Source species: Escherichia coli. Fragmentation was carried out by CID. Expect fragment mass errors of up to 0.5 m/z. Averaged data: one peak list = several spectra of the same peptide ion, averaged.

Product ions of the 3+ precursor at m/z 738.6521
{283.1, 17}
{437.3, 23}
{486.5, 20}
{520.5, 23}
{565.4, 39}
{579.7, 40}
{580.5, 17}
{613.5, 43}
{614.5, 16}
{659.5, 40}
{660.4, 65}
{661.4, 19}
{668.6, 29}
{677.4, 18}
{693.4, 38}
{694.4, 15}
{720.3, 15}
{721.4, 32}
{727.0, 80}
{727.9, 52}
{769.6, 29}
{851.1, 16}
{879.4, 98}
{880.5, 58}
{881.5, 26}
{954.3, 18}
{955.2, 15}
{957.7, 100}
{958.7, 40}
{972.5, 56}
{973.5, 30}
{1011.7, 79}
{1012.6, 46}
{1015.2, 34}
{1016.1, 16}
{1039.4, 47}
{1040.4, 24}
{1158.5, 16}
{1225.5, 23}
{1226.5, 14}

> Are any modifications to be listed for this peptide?
Yes, the peptide is modified: carbamidomethylation on C11.

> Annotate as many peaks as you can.
437.3 y3 +FDR
565.4 y4 +Q
693.4 y5 +Q
879.4 y7 +GE
1039.4 y8 +C(+57.02)
520.5 y8++
1225.5 y9 +W
613.5 y9++
769.6 y12++ +PSQ
851.1 y13++ +Y
957.7 y15++ +GR
1015.2 y16++ +D
486.5 b9-H2O++
1158.5 b10-NH3
659.5 b11-H2O++
283.1 b3-H2O or y4++
668.6 b11++ or y10-H2O++
677.4 y10++ or b6
694.4 y5 isotope
880.5 y7 isotope
1040.4 y8 isotope
1226.5 y9 isotope

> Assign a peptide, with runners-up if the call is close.
QGDGRYPSQWC(+57.02)GEQQFDR [0.99]

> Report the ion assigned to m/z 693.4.
The signal at m/z 693.4 is annotated y5: the last 5 residues (QQFDR), charge 1+.

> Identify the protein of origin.
Ribosomal RNA small subunit methyltransferase B (rsmB, P36929), residues 301 to 318.

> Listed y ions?
y3, y4, y5, y7, y8, y9, y12, y13, y15 and y16.

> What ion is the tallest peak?
Peak m/z 957.7 -> y15++: the last 15 residues (GRYPSQWCGEQQFDR), charge 2+.